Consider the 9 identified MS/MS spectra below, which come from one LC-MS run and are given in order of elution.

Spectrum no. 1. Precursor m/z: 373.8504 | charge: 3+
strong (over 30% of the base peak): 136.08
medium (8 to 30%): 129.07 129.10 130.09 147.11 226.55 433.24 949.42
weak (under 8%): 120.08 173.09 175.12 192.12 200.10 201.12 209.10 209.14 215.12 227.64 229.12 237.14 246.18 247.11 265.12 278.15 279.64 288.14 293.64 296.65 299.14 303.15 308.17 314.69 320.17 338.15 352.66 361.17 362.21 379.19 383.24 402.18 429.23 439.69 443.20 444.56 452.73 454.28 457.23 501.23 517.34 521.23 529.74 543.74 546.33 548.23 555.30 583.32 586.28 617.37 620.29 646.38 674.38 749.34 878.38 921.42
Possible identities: {"TNFAMHKDR": "90%"}
Modifications: none; Elemental formula: C47H74N16O14S; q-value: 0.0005; Source protein: Ribonuclease R (rnr, H9UB40); Species: Fervidobacterium pennivorans; Order taken from the database: T1-N2, A4-M5, H6-D8
Annotated peaks:
Imm-F	120.08
y1	175.12
y4++	278.15
y6++	379.19
y7++	452.73
y8-NH3++	501.23
y4	555.30
Another precursor seems to contribute: AGALAGASK, 2+, precursor 373.21. Ions: b2 129.07, y1 147.11, b3 200.10, y4 362.21, y5 433.24, y6 546.33, y7 617.37, y8 674.38

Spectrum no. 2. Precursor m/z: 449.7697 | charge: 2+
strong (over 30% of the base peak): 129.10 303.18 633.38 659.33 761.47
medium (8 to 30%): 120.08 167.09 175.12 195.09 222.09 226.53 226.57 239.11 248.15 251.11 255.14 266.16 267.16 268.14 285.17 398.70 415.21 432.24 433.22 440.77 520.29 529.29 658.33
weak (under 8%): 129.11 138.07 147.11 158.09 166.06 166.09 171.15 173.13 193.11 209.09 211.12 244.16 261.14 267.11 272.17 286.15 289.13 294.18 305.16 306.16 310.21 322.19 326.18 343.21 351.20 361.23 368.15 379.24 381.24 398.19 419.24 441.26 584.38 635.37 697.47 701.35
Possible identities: {"HKLTIMR": "85%", "HKLTLMR": "15%"}
The I/L forms fit the peaks equally well.
Modifications: none; Elemental formula: C39H71N13O9S; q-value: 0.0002; Source protein: Uracil phosphoribosyltransferase (upp, H9UBJ5); Species: Fervidobacterium pennivorans; Order taken from the database: none
Annotated peaks (top candidate):
Imm-R	129.11
y1-NH3	158.09
y1	175.12
b2-H2O	248.15
b2	266.16
y2-NH3	289.13
y2	306.16
b3-H2O	361.23
b3	379.24
y6++	381.24
y3	419.24
precursor-H2O++	440.77
precursor-NH3++	441.26
y4	520.29
y5	633.38
y6	761.47

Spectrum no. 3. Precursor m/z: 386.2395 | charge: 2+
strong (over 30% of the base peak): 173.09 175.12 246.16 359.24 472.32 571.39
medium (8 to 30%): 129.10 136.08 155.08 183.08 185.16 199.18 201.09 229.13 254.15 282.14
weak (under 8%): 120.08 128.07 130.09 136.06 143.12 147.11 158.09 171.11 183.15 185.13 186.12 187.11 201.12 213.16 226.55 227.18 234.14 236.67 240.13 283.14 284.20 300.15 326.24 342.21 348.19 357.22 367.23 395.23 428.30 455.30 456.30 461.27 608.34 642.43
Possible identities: {"EAVLIAR": "99%"}
Modifications: none; Elemental formula: C34H62N10O10; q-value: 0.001; Source protein: 2-oxoacid:ferredoxin oxidoreductase, alpha subunit (Ferpe_1631, H9UDU7); Species: Fervidobacterium pennivorans; Order taken from the database: none
Annotated peaks:
AV-CO internal	143.12
y1-NH3	158.09
AV internal	171.11
a2	173.09
y1	175.12
b2-H2O	183.08
VL-CO internal	185.16
LI-CO internal	199.18
b2	201.09
VL internal	213.16
LI internal	227.18
y2-NH3	229.13
y4++	236.67
y2	246.16
b3-H2O	282.14
AVL internal	284.20
b3	300.15
VLI internal	326.24
y3-NH3	342.21
y3	359.24
b4-H2O	395.23
y4-NH3	455.30
y4	472.32
y5	571.39
y6	642.43

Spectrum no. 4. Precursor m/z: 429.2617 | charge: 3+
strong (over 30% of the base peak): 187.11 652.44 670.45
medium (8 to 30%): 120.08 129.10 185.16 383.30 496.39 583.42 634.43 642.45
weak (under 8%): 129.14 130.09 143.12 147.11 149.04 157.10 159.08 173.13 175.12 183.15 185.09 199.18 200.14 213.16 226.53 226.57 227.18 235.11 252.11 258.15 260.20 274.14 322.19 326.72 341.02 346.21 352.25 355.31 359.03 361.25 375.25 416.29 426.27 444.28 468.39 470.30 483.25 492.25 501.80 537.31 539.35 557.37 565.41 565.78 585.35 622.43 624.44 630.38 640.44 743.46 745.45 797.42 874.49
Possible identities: {"LVAKEGDVITLK": "90%"}
Modifications: none; Elemental formula: C58H104N14O18; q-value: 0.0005; Source protein: Signal peptidase I (Ferpe_0928, H9UBZ6); Species: Fervidobacterium pennivorans; Order taken from the database: L1-V2, G6-I9
Annotated peaks:
y1-H2O	129.10
y1-NH3	130.09
y1	147.11
a2	185.16
b2	213.16
y2	260.20
y3	361.25
y9++	501.80
y10++	537.31
y7	745.45
y8	874.49

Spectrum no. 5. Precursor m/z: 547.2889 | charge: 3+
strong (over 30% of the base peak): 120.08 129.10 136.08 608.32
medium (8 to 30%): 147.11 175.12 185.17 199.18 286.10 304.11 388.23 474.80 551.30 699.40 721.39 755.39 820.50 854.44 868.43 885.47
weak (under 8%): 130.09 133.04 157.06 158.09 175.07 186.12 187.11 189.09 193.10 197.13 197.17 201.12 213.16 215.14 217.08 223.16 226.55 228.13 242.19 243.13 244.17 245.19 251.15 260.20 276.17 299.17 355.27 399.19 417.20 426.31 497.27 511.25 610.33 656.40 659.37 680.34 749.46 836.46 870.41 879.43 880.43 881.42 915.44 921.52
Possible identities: {"KIIATENDFGYNVR": "90%"}
Modifications: none; Elemental formula: C73H114N20O23; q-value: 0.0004; Source protein: Uncharacterized protein (Ferpe_1924, H9UEN0); Species: Fervidobacterium pennivorans; Order taken from the database: K1-I2, T5-E6, N12-V13
Annotated peaks:
Imm-F	120.08
Imm-Y	136.08
y1-NH3	158.09
y1	175.12
b2	242.19
b3	355.27
y3	388.23
b4	426.31
y4	551.30
y5	608.32
b6	656.40
y6	755.39
y7	870.41
b8	885.47

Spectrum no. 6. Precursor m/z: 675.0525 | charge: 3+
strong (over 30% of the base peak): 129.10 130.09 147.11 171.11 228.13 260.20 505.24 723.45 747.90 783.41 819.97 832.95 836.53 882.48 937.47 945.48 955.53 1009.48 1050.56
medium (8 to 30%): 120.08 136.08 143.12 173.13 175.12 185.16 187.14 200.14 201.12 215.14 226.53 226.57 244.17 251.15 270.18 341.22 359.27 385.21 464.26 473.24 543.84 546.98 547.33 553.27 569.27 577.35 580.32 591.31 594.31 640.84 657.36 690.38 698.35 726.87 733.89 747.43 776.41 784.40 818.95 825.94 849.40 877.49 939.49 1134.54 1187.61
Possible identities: {"LGVDPSRPDLHLGHAVVLK": "99%"}
Modifications: none; Elemental formula: C91H151N27O25; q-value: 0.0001; Source protein: Tyrosine--tRNA ligase (tyrS, H9UEM8); Species: Fervidobacterium pennivorans; Order taken from the database: P5-D9, G13-H14
Annotated peaks:
y1-H2O	129.10
y1-NH3	130.09
a2	143.12
y1	147.11
b2	171.11
LH internal	251.15
y2	260.20
b3	270.18
y3	359.27
b4	385.21
y10++	543.84
PSRPD internal	553.27
b11++	594.31
y7	723.45
b14++	747.90
b15++	783.41
y15++	819.97
b16++	832.95
y8	836.53
y16++	877.49
b17++	882.48
b9	937.47
y18++	955.53
b10	1050.56
b11	1187.61

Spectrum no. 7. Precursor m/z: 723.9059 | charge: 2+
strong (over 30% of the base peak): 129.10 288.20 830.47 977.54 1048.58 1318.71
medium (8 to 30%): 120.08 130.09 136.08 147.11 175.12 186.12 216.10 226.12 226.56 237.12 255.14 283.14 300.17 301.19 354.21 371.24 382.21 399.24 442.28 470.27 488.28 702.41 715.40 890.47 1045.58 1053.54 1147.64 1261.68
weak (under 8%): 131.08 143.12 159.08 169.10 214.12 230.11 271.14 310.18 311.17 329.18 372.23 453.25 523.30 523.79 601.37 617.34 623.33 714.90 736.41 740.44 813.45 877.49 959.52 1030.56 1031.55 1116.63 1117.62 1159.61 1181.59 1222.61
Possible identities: {"KGNVAFQTLAELR": "99%"}
Modifications: none; Elemental formula: C64H107N19O19; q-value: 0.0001; Source protein: Lipid A core-O-antigen ligase-like enyme (Ferpe_0250, H9UA53); Species: Fervidobacterium pennivorans; Order taken from the database: none
Annotated peaks:
Imm-F	120.08
b2-NH3	169.10
y1	175.12
b2	186.12
NV internal	214.12
QT internal	230.11
GNV internal	271.14
b3-NH3	283.14
y2	288.20
b3	300.17
a4	371.24
b4-NH3	382.21
b4	399.24
a5	442.28
b5-NH3	453.25
b5	470.27
y4	488.28
y5	601.37
b6	617.34
y6	702.41
precursor-H2O++	714.90
precursor-NH3++	715.40
y7-NH3	813.45
y7	830.47
b9	959.52
y8	977.54
b10	1030.56
y9-NH3	1031.55
y9	1048.58
y10	1147.64
b11	1159.61
y11	1261.68
y12	1318.71

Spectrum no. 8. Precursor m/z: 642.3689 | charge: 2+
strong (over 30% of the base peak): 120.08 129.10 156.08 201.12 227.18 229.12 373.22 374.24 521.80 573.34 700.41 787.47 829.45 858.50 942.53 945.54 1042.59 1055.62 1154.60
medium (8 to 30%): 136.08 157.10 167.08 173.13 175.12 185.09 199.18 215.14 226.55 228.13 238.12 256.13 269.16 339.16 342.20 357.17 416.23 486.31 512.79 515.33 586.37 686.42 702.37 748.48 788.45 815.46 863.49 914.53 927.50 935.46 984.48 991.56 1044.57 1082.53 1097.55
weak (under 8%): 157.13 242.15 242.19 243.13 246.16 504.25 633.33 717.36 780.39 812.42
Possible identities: {"AGIPSATISIPTR": "99%"}
Modifications: none; Elemental formula: C56H98N16O18; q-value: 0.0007; Source protein: Peptidase family protein (Ferpe_1936, H9UEP2); Species: Fervidobacterium pennivorans; Order taken from the database: A1-I3, P11-T12
Annotated peaks:
y1	175.12
PSA-H2O internal	238.12
b3	242.15
PSA internal	256.13
PSAT internal	357.17
y3	373.22
y4	486.31
y10-H2O++	512.79
y10++	521.80
y5	573.34
y6	686.42
y7	787.47
y8	858.50
y9	945.54
y10	1042.59
Another precursor seems to contribute: SIFFANVSNQR, 2+, precursor 641.83. Ions: b2 201.12, y4 504.25, y6 717.36, y8 935.46, y9 1082.53

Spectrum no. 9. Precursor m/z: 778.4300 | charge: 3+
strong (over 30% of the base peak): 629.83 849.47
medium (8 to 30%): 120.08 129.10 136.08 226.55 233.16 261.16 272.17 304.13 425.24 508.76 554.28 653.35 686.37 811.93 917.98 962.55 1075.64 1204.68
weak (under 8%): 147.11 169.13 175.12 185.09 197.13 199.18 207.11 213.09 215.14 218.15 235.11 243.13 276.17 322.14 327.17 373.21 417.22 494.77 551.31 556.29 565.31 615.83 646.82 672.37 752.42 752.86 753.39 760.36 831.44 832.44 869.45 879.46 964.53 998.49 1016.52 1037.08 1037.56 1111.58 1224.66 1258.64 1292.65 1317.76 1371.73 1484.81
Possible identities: {"FLFKDIDHLEIIPVVHNAGR": "99%"}
Modifications: none; Elemental formula: C109H169N29O28; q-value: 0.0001; Source protein: Glycosyltransferase (Ferpe_1860, H9UEG7); Species: Fervidobacterium pennivorans; Order taken from the database: F1-L2, F3-D7, N17-G19
Annotated peaks:
Imm-F	120.08
PV-CO internal	169.13
y1	175.12
PV internal	197.13
LE-CO internal	215.14
a2	233.16
LE internal	243.13
b2	261.16
FK internal	276.17
y4	417.22
y8++	425.24
b8++	508.76
y5	554.28
b9-H2O++	556.29
b9++	565.31
b10++	629.83
y6	653.35
b11++	686.37
y7	752.42
y8-NH3	832.44
y8	849.47
b7	879.46
y9	962.55
b8	1016.52
y10	1075.64
y11	1204.68
b10	1258.64
y12	1317.76
b11	1371.73
b12	1484.81

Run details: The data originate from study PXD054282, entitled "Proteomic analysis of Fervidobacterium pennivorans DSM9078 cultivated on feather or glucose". The origin of the sample is Fervidobacterium pennivorans DSM 9078. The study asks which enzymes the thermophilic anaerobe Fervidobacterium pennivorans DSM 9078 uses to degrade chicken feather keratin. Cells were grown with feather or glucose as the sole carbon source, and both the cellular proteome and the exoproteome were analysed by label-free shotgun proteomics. The sample: strain: DSM 9078; genome: CP003260. Protease: trypsin. The instrument was Orbitrap Exploris 480.